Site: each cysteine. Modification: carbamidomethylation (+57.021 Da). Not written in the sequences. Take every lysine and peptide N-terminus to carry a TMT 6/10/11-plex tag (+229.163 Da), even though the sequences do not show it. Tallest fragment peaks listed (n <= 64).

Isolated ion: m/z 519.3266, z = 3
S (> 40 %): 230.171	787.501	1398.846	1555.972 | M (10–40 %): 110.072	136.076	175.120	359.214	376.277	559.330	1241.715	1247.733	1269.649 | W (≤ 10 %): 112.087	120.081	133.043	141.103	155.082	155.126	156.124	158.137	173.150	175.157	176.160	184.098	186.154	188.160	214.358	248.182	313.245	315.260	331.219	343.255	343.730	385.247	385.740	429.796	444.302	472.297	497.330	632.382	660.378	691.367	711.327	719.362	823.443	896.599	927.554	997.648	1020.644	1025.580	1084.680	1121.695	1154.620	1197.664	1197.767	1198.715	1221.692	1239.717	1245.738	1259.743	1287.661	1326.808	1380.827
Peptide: EISTYKK
Confidence in the match: very strong
Modified residues: only the fixed ones
Monoisotopic mass: 1554.9590 Da
Precursor error: -0.6 ppm
Explained intensity: 40%
Residues whose order the peaks leave open: none
Marked peaks:
imm(Y) 136.076
whole tag 230.171
a1 331.219
b1 359.214
y1 376.277
a2 444.302
b2 472.297
b3 559.330
a4 632.382
b4 660.378
b5 823.443
y3 896.599
y4 997.648
y5 1084.680
y6 1197.767
precursor 1555.972

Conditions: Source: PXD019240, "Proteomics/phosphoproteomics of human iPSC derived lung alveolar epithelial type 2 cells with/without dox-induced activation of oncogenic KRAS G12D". Sampled organism(s): Homo sapiens. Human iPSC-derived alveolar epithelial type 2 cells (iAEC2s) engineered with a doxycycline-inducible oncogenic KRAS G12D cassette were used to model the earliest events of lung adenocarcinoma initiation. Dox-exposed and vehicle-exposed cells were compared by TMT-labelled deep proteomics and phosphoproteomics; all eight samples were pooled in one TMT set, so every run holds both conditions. Sample conditions: strain: iPSC line with NKX2-1 GFP and SFTPC tdTomato reporters; material: iPSC-derived alveolar epithelial type 2 cells; genotype: doxycycline-inducible KRAS G12D in AAVS1; extract: whole proteome; tmt mix: doxycycline vs vehicle. Digest: trypsin. Mass spectrometer: Q Exactive HF-X. The peak lists were processed by MaxQuant, which moves fragments of known charge to their 1+ m/z.